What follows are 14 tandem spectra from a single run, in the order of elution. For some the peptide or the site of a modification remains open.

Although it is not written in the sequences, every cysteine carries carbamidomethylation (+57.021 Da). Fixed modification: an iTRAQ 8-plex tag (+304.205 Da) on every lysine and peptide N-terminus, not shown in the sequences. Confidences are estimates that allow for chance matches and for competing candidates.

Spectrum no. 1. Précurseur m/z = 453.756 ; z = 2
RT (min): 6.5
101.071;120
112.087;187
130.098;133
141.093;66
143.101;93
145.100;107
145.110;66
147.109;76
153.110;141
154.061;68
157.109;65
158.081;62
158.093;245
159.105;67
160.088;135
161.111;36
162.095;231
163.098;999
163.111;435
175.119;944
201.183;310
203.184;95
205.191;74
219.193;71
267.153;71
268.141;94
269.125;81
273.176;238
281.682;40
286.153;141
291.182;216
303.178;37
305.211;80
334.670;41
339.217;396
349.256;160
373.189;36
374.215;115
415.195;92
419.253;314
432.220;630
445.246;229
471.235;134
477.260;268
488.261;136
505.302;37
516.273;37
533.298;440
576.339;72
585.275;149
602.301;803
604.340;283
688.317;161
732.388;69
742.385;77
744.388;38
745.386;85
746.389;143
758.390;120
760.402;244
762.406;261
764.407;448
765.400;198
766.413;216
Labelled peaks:
175.119  y_1
303.178  y_3
374.215  y_4
488.261  y_6
419.253  b_2
533.298  b_4
604.340  b_5
732.388  b_7
157.109  y_1-18
158.093  y_1-17
286.153  y_3-17
471.235  y_6-17
505.302  a_4
576.339  a_5
445.246  p-17^2+
112.087  immonium R-17
305.211  cleaved tag
Putative peptide: GGGGAGAR
Probability correct: 0.90
Monoisotopic mass: 905.4986 Da
Organism: Homo sapiens
Neutral mass: 905.497 Da

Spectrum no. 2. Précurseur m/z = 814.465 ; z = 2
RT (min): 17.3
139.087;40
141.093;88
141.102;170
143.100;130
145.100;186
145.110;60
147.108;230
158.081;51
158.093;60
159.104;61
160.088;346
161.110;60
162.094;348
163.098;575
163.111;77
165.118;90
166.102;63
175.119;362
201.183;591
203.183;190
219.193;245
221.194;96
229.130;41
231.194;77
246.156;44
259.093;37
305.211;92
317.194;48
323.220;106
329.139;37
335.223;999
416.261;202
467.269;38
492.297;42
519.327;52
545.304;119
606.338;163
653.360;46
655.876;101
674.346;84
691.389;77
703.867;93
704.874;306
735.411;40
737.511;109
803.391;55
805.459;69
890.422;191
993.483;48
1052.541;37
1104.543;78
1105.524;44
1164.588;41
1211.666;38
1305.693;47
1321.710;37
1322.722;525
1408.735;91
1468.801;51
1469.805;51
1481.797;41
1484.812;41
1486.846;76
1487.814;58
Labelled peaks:
175.119  y_1
246.156  y_2
317.194  y_3
416.261  y_4
545.304  y_5
674.346  y_6
803.391  y_7
890.422  y_8
737.511  b_1
1211.666  b_5
606.338  b_5^2+
655.876  b_6^2+
691.389  b_7^2+
158.093  y_1-17
229.130  y_2-17
805.459  p-17^2+
305.211  cleaved tag
Putative peptide: KSEEEVAAR with an M+1 precursor
Probability correct: 0.99
Monoisotopic mass: 1625.9198 Da
Organism: Homo sapiens
Neutral mass: 1626.915 Da (M+1 peak)

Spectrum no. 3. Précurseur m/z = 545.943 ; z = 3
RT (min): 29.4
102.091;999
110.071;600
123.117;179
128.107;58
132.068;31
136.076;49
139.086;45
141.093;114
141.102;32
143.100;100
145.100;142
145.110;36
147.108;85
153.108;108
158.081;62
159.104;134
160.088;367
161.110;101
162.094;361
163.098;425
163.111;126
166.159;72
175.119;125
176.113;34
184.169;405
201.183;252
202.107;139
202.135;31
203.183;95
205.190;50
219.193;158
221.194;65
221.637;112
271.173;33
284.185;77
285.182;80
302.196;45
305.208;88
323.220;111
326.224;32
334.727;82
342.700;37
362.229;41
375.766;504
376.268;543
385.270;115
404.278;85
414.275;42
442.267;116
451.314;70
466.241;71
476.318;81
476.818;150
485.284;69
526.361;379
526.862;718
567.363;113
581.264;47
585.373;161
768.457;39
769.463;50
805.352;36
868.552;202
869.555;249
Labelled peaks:
175.119  y_1
466.241  y_3
581.264  y_4
805.352  y_6
442.267  b_1
221.637  b_1^2+
342.700  b_3^2+
414.275  a_1
110.071  immonium H
136.076  immonium Y
305.208  cleaved tag
Putative peptide: HLEFSHDQYR
Probability correct: 0.35
Neutral mass: 1634.807 Da

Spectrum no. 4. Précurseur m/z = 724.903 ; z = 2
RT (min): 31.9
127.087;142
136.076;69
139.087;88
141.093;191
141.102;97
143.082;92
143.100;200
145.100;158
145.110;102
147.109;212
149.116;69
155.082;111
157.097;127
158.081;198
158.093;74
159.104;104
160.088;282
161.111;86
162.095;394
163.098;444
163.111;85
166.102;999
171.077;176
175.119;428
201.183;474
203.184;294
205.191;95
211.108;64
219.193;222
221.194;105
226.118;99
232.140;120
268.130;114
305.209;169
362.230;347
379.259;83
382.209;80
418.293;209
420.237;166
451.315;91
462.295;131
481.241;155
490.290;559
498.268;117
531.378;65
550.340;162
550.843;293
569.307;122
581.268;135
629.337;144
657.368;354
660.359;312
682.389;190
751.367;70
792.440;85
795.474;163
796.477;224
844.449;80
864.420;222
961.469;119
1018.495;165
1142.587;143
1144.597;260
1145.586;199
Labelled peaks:
175.119  y_1
657.368  y_6
792.440  b_5
158.093  y_1-17
569.307  y_5-17
1144.597  b_9-17
Putative peptide: STAIDAPSNLR
Probability correct: 0.45
Neutral mass: 1447.791 Da

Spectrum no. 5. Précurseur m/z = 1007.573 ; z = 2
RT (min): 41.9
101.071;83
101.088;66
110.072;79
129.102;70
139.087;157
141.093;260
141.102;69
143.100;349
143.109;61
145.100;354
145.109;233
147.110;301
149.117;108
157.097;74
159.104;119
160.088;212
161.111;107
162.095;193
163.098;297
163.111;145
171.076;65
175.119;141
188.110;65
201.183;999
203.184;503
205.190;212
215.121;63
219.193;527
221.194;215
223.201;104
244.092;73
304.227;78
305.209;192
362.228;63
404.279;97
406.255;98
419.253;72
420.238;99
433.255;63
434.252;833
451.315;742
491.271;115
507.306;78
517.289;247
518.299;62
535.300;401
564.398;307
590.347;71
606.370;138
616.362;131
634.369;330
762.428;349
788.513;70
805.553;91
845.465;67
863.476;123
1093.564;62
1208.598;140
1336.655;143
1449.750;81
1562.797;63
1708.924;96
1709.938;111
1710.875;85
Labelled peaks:
451.315  y_1
564.398  y_2
805.553  y_4
434.252  b_1
535.300  b_2
634.369  b_3
762.428  b_4
863.476  b_5
1093.564  b_7
1208.598  b_8
1336.655  b_9
1449.750  b_10
1562.797  b_11
788.513  y_4-17
517.289  b_2-18
616.362  b_3-18
845.465  b_5-18
406.255  a_1
507.306  a_2
606.370  a_3
101.071  immonium Q
Putative peptide: ETVQTTEDQILK with an M+1 precursor
Probability correct: 0.99
Monoisotopic mass: 2012.1251 Da
Organism: Homo sapiens
Neutral mass: 2013.131 Da (M+1 peak)

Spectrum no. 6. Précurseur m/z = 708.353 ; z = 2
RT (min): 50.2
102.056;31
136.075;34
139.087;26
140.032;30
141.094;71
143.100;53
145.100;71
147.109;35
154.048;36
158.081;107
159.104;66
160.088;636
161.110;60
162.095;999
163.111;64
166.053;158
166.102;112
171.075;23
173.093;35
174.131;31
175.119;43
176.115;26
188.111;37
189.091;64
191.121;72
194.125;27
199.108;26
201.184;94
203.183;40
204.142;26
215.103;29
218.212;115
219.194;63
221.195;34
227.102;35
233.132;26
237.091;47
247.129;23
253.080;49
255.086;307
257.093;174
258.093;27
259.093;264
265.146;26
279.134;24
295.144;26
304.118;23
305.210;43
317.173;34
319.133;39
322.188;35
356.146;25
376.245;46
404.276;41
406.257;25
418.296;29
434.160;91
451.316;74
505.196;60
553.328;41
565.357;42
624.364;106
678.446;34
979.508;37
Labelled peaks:
166.053  y_1
237.091  y_2
406.257  b_1
553.328  b_2
624.364  b_3
979.508  b_6
173.093  y_2-64
102.056  immonium E
305.210  cleaved tag
Putative peptide: TFAPEEISAM(ox)
Probability correct: 0.65
Neutral mass: 1414.691 Da

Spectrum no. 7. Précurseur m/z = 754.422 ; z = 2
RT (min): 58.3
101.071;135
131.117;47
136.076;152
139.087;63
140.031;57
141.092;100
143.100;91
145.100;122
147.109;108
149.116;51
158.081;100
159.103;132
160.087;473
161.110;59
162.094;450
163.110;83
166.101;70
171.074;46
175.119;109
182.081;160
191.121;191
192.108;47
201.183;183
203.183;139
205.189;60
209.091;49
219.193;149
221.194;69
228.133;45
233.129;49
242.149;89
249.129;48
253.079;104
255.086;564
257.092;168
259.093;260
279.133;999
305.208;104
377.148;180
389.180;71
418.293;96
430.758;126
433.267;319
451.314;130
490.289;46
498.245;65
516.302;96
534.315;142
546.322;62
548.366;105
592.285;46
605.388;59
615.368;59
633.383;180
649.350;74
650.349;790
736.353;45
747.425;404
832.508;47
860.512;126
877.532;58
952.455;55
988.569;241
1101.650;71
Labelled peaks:
182.081  y_1
279.133  y_2
433.267  b_1
534.315  b_2
633.383  b_3
747.425  b_4
860.512  b_5
988.569  b_6
1101.650  b_7
389.180  y_3-18
516.302  b_2-18
615.368  b_3-18
605.388  a_3
101.071  immonium Q
136.076  immonium Y
305.208  cleaved tag
Putative peptide: QTVNLQLQPY
Probability correct: 0.99
Monoisotopic mass: 1506.8349 Da
Organism: Homo sapiens
Neutral mass: 1506.829 Da

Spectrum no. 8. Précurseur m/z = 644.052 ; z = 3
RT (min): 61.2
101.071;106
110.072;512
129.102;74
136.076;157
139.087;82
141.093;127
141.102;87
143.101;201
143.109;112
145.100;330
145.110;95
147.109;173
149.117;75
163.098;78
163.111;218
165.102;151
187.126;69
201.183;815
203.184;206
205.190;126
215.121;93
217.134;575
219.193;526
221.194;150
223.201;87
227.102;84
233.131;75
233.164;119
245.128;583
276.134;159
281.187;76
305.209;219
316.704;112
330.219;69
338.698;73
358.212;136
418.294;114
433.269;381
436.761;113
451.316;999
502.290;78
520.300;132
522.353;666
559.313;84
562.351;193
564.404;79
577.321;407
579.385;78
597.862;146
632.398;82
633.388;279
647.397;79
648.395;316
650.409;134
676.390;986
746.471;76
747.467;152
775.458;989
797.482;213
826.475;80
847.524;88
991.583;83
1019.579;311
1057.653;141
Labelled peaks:
451.316  y_1
522.353  y_2
650.409  y_3
797.482  y_4
433.269  b_1
520.300  b_2
577.321  b_3
676.390  b_4
775.458  b_5
1019.579  b_7
632.398  y_3-18
633.388  y_3-17
502.290  b_2-18
559.313  b_3-18
648.395  a_4
747.467  a_5
991.583  a_7
217.134  PF-28 internal
245.128  PF internal
276.134  FQ internal
358.212  PFI internal
101.071  immonium Q
305.209  cleaved tag
Putative peptide: QSGVVPFIFQAK with an M+1 precursor
Probability correct: 0.99
Monoisotopic mass: 1928.1345 Da
Organism: Homo sapiens
Neutral mass: 1929.134 Da (M+1 peak)

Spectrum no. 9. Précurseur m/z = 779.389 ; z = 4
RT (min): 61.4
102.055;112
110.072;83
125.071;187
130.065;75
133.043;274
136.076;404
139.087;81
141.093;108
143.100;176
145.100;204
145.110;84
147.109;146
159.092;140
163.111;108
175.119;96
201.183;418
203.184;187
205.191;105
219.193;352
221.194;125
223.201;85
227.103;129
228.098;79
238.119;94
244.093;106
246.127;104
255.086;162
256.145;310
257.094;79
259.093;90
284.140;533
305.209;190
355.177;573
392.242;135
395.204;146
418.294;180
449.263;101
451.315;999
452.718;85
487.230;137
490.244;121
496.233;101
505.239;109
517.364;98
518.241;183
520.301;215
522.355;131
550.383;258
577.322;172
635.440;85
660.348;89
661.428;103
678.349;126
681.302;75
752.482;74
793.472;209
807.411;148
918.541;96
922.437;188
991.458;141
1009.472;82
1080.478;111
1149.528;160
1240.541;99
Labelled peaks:
451.315  y_1
550.383  y_2
793.472  y_4
392.242  b_1
449.263  b_2
520.301  b_3
577.322  b_4
807.411  b_6
922.437  b_7
1009.472  b_8
1240.541  b_10
991.458  b_8-18
355.177  PWA internal
518.241  PWAY internal
681.302  PWAYY internal
102.055  immonium E
133.043  immonium C(cam)
136.076  immonium Y
159.092  immonium W
305.209  cleaved tag
Putative peptide: SGAGTEDSACIPWAYYSTVDQVK with an M+1 precursor
Probability correct: 0.99
Monoisotopic mass: 3112.5273 Da
Organism: Homo sapiens
Neutral mass: 3113.527 Da (M+1 peak)

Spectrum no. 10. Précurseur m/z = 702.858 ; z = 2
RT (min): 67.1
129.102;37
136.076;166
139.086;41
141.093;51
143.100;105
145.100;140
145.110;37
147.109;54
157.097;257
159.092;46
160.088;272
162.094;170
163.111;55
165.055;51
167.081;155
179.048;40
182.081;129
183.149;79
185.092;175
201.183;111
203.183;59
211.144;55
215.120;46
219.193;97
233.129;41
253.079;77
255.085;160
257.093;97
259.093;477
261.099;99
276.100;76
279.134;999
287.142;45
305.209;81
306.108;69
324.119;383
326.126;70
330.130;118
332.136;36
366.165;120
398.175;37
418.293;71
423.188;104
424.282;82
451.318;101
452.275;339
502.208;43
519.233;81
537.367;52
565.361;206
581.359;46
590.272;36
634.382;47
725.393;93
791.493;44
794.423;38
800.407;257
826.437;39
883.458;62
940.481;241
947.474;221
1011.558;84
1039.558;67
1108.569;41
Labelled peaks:
182.081  y_1
279.134  y_2
366.165  y_3
452.275  b_1
565.361  b_2
725.393  b_3
826.437  b_4
883.458  b_5
940.481  b_6
1039.558  b_7
1108.569  b_8-18
424.282  a_1
537.367  a_2
1011.558  a_7
136.076  immonium Y
305.209  cleaved tag
Putative peptide: FLCTGGVSPY
Probability correct: 0.99
Monoisotopic mass: 1403.7062 Da
Organism: Homo sapiens
Neutral mass: 1403.701 Da

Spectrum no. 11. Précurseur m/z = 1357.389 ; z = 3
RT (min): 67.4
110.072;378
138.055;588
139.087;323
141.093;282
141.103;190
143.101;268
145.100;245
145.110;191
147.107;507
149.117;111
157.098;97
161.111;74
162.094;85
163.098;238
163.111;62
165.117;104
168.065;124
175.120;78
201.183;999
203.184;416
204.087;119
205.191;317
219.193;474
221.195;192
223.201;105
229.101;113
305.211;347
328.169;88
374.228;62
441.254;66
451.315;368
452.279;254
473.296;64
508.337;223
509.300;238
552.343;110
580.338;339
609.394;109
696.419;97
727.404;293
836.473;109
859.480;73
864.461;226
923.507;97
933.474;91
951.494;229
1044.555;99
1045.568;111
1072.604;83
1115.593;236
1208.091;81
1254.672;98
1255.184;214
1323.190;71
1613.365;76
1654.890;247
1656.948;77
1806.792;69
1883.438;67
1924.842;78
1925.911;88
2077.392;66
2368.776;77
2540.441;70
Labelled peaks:
451.315  y_1
508.337  y_2
696.419  y_4
859.480  y_5
1044.555  y_7
1115.593  y_8
1654.890  y_13
452.279  b_1
509.300  b_2
580.338  b_3
727.404  b_4
864.461  b_5
951.494  b_6
933.474  b_6-18
552.343  a_3
836.473  a_5
328.169  PMV internal
441.254  PMVL internal
110.072  immonium H
305.211  cleaved tag
1045.568  y_7 isotope
Putative peptide: FGAFHSPALEDADFDGKPMVLVAGQYSTGK with an M+2 precursor
Probability correct: 0.99
Monoisotopic mass: 4067.1231 Da
Organism: Homo sapiens
Neutral mass: 4069.145 Da (M+2 peak)

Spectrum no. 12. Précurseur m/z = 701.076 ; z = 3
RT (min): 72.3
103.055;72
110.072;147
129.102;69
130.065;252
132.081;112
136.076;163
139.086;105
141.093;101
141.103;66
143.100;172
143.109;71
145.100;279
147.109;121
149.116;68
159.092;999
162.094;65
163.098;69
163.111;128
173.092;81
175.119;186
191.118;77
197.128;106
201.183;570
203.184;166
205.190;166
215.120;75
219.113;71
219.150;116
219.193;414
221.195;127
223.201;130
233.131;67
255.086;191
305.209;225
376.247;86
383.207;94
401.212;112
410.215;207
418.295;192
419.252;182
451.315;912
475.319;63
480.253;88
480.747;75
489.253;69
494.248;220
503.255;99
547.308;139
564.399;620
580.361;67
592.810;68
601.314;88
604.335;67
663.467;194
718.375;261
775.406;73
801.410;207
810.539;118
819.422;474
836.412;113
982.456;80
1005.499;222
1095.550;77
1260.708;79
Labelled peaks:
451.315  y_1
564.399  y_2
663.467  y_3
810.539  y_4
419.252  b_1
547.308  b_2
604.335  b_3
718.375  b_4
819.422  b_5
1005.499  b_6
801.410  b_5-18
159.092  immonium W
305.209  cleaved tag
Putative peptide: NQGNTWLTAFVLK with an M+1 precursor
Probability correct: 0.99
Monoisotopic mass: 2099.1989 Da
Neutral mass: 2100.206 Da (M+1 peak)

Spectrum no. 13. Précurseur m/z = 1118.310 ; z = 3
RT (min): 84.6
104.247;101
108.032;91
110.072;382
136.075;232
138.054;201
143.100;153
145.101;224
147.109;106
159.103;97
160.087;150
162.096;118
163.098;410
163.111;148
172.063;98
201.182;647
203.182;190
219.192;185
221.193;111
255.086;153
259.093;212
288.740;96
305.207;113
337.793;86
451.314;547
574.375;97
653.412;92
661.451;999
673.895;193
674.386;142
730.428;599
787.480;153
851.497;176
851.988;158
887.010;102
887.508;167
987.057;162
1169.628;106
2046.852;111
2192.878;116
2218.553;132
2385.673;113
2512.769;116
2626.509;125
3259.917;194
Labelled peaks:
451.314  y_1
661.451  y_3
673.895  b_10^2+
730.428  b_11^2+
851.497  b_13^2+
887.010  b_14^2+
136.075  immonium Y
887.508  b_14^2+ isotope
Putative peptide: GIIRPGTAFELLEAQAATGYVIDPIK with an M+1 precursor
Probability correct: 0.55
Close rivals: GIIRPGTAFELLEAQ(deam)AATGYVIDPIK (prob. 0.05)
Neutral mass: 3351.908 Da (M+1 peak)

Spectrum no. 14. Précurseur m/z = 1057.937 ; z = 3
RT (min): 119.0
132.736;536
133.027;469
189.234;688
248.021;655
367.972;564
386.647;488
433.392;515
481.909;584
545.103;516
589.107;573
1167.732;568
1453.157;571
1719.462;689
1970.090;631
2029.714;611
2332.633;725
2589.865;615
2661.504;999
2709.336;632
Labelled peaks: none
Putative peptide: GFTEALEKLEN(deam)EPAIQQVLK with an M+1 precursor
Probability correct: 0.15
Close rivals: GFTEALEKLENEPAIQ(deam)QVLK with an M+1 precursor (prob. 0.05); GFTEALEKLENEPAIQQ(deam)VLK with an M+1 precursor (prob. 0.05); TQQEQPRILSRM(ox)EPIPPNALVK with an M+2 precursor (prob. 0.05)
Neutral mass: 3170.789 Da (M+1 peak)

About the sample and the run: Sample: Homo sapiens. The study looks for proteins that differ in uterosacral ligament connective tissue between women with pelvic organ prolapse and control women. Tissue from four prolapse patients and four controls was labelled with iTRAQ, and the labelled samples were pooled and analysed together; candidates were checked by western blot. Conditions of this sample: material: uterosacral ligament connective tissue. Proteins were proteolysed with trypsin. Instrument of acquisition: Q Exactive.